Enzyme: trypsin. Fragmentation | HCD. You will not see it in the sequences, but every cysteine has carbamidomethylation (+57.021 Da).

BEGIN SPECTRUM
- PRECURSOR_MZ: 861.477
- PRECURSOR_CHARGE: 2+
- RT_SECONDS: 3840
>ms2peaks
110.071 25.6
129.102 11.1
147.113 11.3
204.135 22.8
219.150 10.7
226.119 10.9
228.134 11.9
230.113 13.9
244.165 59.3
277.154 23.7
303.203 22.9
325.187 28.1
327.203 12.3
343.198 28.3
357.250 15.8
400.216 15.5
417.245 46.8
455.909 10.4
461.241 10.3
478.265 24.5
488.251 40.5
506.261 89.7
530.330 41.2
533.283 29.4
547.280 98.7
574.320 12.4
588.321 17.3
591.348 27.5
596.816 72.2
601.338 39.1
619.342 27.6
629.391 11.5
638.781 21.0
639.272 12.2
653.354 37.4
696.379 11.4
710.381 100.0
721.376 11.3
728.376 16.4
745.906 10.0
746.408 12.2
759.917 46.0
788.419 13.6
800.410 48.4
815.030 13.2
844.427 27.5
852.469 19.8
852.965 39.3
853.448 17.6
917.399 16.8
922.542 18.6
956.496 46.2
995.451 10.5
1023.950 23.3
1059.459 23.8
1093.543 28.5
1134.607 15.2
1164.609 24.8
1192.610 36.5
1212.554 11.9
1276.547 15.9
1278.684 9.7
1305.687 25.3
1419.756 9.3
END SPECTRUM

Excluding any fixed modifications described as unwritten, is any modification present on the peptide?
No, none.

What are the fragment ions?
147.113 [y1], 204.135 [y2], 303.203 [y3], 417.245 [y4], 530.330 [y5], 629.391 [y6], 922.542 [y9], 1134.607 [y11], 588.321 [b5], 800.410 [b7], 956.496 [b9], 1093.543 [b10], 547.280 [b10++], 1192.610 [b11], 596.816 [b11++], 1305.687 [b12], 653.354 [b12++], 1419.756 [b13], 710.381 [b13++], 759.917 [b14++], 788.419 [b15++], 129.102 [y1-H2O], 400.216 [y4-NH3], 219.150 [a2], 852.469 [parent-H2O++], 852.965 [parent-NH3++], 228.134 [internal-IN], 327.203 [internal-VIN], 110.071 [Imm-H]

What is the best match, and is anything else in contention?
VFNARPDGVHVINVGK (confidence 99%)

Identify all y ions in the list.
y1, y2, y3, y4, y5, y6, y9 and y11.

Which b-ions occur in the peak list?
b5, b7, b9, b10, b11, b12, b13, b14 and b15.

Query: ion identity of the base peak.
m/z 710.381, ion b13++, the first 13 residues (VFNARPDGVHVIN), charge 2+.

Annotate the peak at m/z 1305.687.
The peak at m/z 1305.687 is b12: the first 12 residues (VFNARPDGVHVI), charge 1+.